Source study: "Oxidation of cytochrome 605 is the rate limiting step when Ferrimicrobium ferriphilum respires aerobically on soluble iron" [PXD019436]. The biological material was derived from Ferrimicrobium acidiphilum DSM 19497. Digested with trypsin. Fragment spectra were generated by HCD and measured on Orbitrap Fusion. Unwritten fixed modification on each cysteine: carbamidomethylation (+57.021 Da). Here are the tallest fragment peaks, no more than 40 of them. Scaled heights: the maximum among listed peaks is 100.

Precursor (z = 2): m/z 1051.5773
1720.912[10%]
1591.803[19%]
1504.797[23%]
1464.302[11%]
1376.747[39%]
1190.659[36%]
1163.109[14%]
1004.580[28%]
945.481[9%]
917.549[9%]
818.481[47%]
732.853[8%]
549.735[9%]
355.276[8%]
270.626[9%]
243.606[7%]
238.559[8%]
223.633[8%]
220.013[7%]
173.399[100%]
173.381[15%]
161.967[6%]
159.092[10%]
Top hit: LVGIGASGAWWSVPAYALGVK
Reliability: 0.90
Modifications: none; Theoretical neutral mass: 2101.1360 Da; Error: +1.9 ppm; Explained intensity: 43%; Cleavages seen: 6 of 20; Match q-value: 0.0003; From protein: Endo-beta-1,6-galactanase-like domain-containing protein (FEAC_11980, A0A0D8FXS2); Protein positions: 72-92; Taxon: Ferrimicrobium acidiphilum; Order taken from the database: L1-S7, G8-A9, P14-K21
Marked peaks: 818.481 -> y8; 1376.747 -> y12; 1190.659 -> y11; 1004.580 -> y10; 1504.797 -> y14; 159.092 -> Imm-W; 917.549 -> y9